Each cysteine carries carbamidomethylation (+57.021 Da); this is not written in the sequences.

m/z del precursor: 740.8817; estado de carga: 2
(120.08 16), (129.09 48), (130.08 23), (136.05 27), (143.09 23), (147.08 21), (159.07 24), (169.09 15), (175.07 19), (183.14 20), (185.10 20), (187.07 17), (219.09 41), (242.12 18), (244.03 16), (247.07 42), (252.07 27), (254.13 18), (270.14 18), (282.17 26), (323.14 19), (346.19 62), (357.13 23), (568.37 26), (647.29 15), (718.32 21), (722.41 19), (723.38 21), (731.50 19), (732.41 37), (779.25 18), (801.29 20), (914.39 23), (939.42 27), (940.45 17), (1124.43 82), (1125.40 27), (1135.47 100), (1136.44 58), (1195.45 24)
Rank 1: M[+15.9949]VVPVGCTYTPLK
Chance of being right: 0.99
PTMs: oxidation on M1
Calculated mass: 1479.7466 Da
Precursor mass error: +1.5 ppm
Intensity explained: 57%
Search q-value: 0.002
From protein: Protein transport protein SEC23 (A0A913WVR7)
Species: Exaiptasia diaphana
Observed mass: 1479.749 Da
Residues the ladder does not order: M1-V2, P4-V5, G6-C7, T8-T10, P11-L12
Peak assignments:
147.08 y1
357.13 y3
722.41 y6
939.42 y8
1135.47 y10
568.37 y10(2+)
247.07 b2
346.19 b3
1124.43 b10
129.09 y1-18
242.12 y2-18
120.08 a1
219.09 a2
136.05 imm. Y
940.45 y8 isotope
1125.40 b10 isotope
1136.44 y10 isotope

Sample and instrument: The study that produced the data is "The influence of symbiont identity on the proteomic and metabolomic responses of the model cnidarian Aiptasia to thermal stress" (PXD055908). Source species: Exaiptasia diaphana. Sample conditions: material: host tissue fraction (symbionts removed). Enzyme: trypsin. Spectra from Orbitrap Fusion Lumos, fragmentation method HCD. Fragment tolerance: 0.5 m/z.